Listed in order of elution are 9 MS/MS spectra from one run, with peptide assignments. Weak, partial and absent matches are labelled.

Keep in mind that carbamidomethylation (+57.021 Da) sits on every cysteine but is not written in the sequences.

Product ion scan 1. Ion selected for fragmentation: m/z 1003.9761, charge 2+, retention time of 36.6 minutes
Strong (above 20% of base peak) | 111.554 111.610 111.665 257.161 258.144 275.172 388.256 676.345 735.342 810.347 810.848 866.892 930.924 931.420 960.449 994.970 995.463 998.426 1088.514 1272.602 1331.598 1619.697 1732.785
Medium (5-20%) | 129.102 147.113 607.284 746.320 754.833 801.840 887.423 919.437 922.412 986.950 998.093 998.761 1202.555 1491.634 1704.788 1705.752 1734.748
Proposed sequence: FSSREQPQQNECQIQK
Chance of being right: 99%
Peptide ends: one end was not made by the enzyme
What each peak is: y1+ (147.11), y2+ (275.17), y3+ (388.26), y5+ (676.35), y7+ (919.44), y10+ (1272.60), b5+ (607.28), b6+ (735.34), b8+ (960.45), b9+ (1088.51), b10+ (1202.56), b11+ (1331.60), b12+ (1491.63), b12++ (746.32), b13+ (1619.70), b13++ (810.35), b14+ (1732.79), b14++ (866.89), b15++ (930.92), y1-H2O+ (129.10), y2-H2O+ (257.16), y2-NH3+ (258.14), b13-NH3++ (801.84), b15-NH3++ (922.41), a14+ (1704.79), parent-H2O++ (994.97), parent-NH3++ (995.46), b13++ iso1 (810.85), b15++ iso1 (931.42)

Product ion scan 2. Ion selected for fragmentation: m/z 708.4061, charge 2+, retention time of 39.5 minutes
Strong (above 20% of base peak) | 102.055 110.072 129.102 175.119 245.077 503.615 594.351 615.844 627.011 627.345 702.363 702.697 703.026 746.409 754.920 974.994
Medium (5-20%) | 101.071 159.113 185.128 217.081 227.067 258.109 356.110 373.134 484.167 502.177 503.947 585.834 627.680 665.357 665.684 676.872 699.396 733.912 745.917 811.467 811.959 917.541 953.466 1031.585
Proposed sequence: LAAGANGGSAGKLTVK via the M+1 peak
Chance of being right: 60%
Also possible: none of these (40%)
What each peak is: y10+ (917.54), y11+ (1031.59), y14++ (615.84), b2+ (185.13), y1-H2O+ (129.10), parent-NH3++ (699.40)

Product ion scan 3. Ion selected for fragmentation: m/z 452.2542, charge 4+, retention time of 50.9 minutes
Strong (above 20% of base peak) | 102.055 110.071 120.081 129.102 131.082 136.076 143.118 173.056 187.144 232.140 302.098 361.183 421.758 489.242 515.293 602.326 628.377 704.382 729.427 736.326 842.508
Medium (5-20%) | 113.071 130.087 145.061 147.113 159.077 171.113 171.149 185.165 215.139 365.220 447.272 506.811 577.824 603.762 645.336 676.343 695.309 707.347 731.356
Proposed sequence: GTVHQN(+0.98)GVAVITLDRPK
Chance of being right: 85%
Also possible: GTVHQ(+0.98)NGVAVITLDRPK (5%)
The fragments leave the site open.
What each peak is for the leading candidate: y1+ (147.11), y4+ (515.29), y5+ (628.38), y6+ (729.43), y6++ (365.22), y7+ (842.51), y7++ (421.76), y9++ (506.81), b2+ (159.08), b7+ (695.31), y1-H2O+ (129.10), y1-NH3+ (130.09), a2+ (131.08), H immonium (110.07)

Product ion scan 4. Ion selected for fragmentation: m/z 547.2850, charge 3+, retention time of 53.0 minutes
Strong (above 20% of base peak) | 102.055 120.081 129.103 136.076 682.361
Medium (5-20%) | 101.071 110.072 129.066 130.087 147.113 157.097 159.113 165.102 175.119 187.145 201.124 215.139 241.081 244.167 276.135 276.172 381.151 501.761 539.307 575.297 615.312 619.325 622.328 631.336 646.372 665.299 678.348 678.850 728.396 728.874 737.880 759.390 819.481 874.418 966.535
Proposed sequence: FQTLFKN(+0.98)QYGHVR via the M+1 peak
Chance of being right: 90%
What each peak is: y1+ (175.12), y5+ (631.34), y6+ (759.39), y7+ (874.42), y8++ (501.76), y9++ (575.30), y11++ (682.36), b2+ (276.14), y12-NH3++ (737.88), b5-H2O+ (619.33), Q immonium (101.07), H immonium (110.07), F immonium (120.08), Y immonium (136.08)

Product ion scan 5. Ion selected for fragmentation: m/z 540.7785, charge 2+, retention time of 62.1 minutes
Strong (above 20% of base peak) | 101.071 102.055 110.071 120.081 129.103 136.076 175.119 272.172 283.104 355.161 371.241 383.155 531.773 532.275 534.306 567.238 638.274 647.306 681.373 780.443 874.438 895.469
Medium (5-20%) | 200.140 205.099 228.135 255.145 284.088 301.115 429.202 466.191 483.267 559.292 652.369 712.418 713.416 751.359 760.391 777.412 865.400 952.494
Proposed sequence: QGDVFYVPR
Chance of being right: 75%
Also possible: none of these (25%)
What each peak is: y1+ (175.12), y2+ (272.17), y3+ (371.24), y4+ (534.31), y5+ (681.37), y6+ (780.44), y7+ (895.47), y8+ (952.49), b3+ (301.12), y2-NH3+ (255.15), b3-H2O+ (283.10), b3-NH3+ (284.09), b4-NH3+ (383.16), a1+ (101.07), parent-H2O++ (531.77), F immonium (120.08), Y immonium (136.08), parent-H2O++ iso1 (532.28)

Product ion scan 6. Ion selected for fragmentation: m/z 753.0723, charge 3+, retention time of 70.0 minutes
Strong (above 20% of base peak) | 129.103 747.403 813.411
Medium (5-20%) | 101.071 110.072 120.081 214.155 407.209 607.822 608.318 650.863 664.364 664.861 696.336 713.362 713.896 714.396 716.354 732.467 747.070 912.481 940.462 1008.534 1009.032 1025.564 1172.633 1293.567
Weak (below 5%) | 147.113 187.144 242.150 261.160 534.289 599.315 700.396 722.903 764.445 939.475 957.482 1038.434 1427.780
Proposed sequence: QIKNN(+0.98)NPFKFLVPPQESQK
Chance of being right: 50%
Also possible: QIKN(+0.98)NNPFKFLVPPQESQK (45%)
The fragments leave the site open.
What each peak is for the leading candidate: y1+ (147.11), y6+ (716.35), y7+ (813.41), y7++ (407.21), y8+ (912.48), y9+ (1025.56), y10+ (1172.63), y11++ (650.86), y17++ (1008.53), b2+ (242.15), b5+ (599.32), b6+ (713.36), b8+ (957.48), b12++ (722.90), y1-H2O+ (129.10), b6-NH3+ (696.34), b8-H2O+ (939.48), b8-NH3+ (940.46), b9-H2O++ (534.29), b10-H2O++ (607.82), b10-NH3++ (608.32), b11-H2O++ (664.36), b11-NH3++ (664.86), b12-NH3+ (1427.78), b12-H2O++ (713.90), b12-NH3++ (714.40), a1+ (101.07), a2+ (214.16), parent-H2O+++ (747.07), parent-NH3+++ (747.40), int. FL (261.16), F immonium (120.08), y17++ iso1 (1009.03)

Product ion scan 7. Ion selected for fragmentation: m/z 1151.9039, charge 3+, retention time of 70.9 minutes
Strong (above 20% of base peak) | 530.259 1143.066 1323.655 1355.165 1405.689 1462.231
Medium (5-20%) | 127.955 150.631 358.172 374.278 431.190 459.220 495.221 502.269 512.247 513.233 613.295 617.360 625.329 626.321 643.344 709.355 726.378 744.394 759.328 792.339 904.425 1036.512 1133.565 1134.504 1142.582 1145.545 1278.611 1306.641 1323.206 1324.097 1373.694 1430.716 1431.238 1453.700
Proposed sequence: ATGSNVITPGGLAAM(+15.99)AQSAAAYNADCKLDQDKVK via the M+1 peak
Chance of being right: 45%
Also possible: ATGSNVITP(+15.99)GGLAAMAQSAAAYNADCKLDQDKVK via the M+1 peak (15%); none of these (40%)
The fragments leave the site open.
What each peak is for the leading candidate: y3+ (374.28), y5+ (617.36), y25++ (1306.64), y26++ (1355.17), y27++ (1405.69), y28++ (1462.23), b5+ (431.19), b6+ (530.26), b7+ (643.34), b8+ (744.39), y27-CH4SO++ (1373.69), y28-NH3++ (1453.70), b6-H2O+ (512.25), b6-NH3+ (513.23), b7-H2O+ (625.33), b7-NH3+ (626.32), b8-H2O+ (726.38), a6+ (502.27), int. GSNV (358.17)

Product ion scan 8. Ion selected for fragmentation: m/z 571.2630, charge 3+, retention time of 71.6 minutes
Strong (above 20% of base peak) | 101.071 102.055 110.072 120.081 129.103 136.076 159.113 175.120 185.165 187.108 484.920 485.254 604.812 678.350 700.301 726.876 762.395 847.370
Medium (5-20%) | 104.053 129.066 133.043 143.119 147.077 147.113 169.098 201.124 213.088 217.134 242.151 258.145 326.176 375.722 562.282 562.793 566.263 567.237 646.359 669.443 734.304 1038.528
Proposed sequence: SSNSFQTLFENQN(-17.03)GR
Chance of being right: 15%
Also possible: SSNSFQTLFEN(-17.03)QNGR (15%); SSNSFQTLFENQ(-17.03)NGR (10%); none of these (60%)
The fragments leave the site open.
What each peak is for the leading candidate: y1+ (175.12), y6+ (700.30), y7+ (847.37), b7-H2O+ (734.30), a2+ (147.08), Q immonium (101.07), E immonium (102.06), F immonium (120.08)

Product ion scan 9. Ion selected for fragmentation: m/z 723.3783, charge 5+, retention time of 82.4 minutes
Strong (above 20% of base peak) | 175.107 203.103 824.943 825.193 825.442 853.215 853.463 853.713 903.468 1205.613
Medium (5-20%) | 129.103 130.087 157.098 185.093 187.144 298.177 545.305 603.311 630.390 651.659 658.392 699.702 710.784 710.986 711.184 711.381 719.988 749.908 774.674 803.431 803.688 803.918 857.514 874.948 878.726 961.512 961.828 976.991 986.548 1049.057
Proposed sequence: LSDAPQNLSSLTSVLLRDWIDEQRSEDLAAIR via the M+1 peak
Chance of being right: 20%
Also possible: LSDAPQN(+0.98)LSSLTSVLLRDWIDEQRSEDLAAIR (10%); none of these (70%)
The extra dalton could be deamidation or an isotope peak.
What each peak is for the leading candidate: y6+ (658.39), b19++ (1049.06)

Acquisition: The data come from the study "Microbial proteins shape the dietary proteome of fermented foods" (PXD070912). The sample: material: tempeh; extract: SDS lysate, S-Trap tryptic peptides. The protease here was trypsin. Data were collected with HCD fragmentation on Orbitrap Exploris 480.